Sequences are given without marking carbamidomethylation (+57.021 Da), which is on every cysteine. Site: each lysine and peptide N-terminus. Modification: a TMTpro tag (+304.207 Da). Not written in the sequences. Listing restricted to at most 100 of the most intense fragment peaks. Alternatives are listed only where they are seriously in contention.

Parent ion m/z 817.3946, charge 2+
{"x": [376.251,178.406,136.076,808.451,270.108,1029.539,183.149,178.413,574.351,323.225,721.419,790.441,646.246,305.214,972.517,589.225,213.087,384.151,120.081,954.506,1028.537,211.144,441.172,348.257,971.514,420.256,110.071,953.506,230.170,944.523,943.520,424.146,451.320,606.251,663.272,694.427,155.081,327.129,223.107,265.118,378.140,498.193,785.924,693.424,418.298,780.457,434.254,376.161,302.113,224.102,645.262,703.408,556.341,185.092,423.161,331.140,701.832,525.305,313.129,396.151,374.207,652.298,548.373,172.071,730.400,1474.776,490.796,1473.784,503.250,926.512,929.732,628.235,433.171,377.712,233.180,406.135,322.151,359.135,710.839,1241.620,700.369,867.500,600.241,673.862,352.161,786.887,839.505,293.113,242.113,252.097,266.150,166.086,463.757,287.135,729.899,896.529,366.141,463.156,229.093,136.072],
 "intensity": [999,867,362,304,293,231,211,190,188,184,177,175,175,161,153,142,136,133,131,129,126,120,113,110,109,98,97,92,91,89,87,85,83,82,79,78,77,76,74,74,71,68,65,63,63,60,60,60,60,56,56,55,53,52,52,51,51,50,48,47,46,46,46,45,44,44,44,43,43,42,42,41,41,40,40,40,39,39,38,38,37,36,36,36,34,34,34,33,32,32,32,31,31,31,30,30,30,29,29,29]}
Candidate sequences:
#1 APTFSYGPDGNGF 0.99
Modifications: only the fixed ones; Chemical formula: C69[13C]7H105N15[15N]2O23; Error: +0.1 ppm; Matched intensity: 48%; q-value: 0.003; From protein: Palmitoyltransferase ZDHHC20 (ZDHHC20, Q5W0Z9); Precursor neutral mass: 1632.775 Da; Termini: one end was not made by the enzyme; Residues the ladder does not order: P2-T3, P8-N11
Assignments:
ion	m/z
imm(F)	120.081
imm(Y)	136.076
y1	166.086
y2	223.107
internal GNG	229.093
internal GPD	270.108
intact tag	305.214
internal GPDG	327.129
a1	348.257
y4-H2O	376.161
b1	376.251
internal PDGN	384.151
internal YGPD	433.171
internal PDGNG	441.172
b3-H2O	556.341
b3	574.351
y6-NH3	589.225
y6	606.251
y7-H2O	645.262
y7-NH3	646.246
y7	663.272
a4	693.424
b4-H2O	703.408
b4	721.419
a5	780.457
b5-H2O	790.441
b5	808.451
a6	943.520
a6 M+1	944.523
b6-H2O	953.506
b6	971.514
b7	1028.537

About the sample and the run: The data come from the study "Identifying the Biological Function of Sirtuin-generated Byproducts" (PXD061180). The biological material was derived from Homo sapiens. The sample: strain: HCT116; material: cell lysate; extract: soluble fraction after 48-58 °C heat gradient; multiplexed treatments: water control, O-acetyl-ADP-ribose, ADP-ribose, nicotinamide, NAD, AMP (1 mM each). Protease used: trypsin. The measurements used Orbitrap Fusion Lumos as the mass spectrometer and HCD for fragmentation.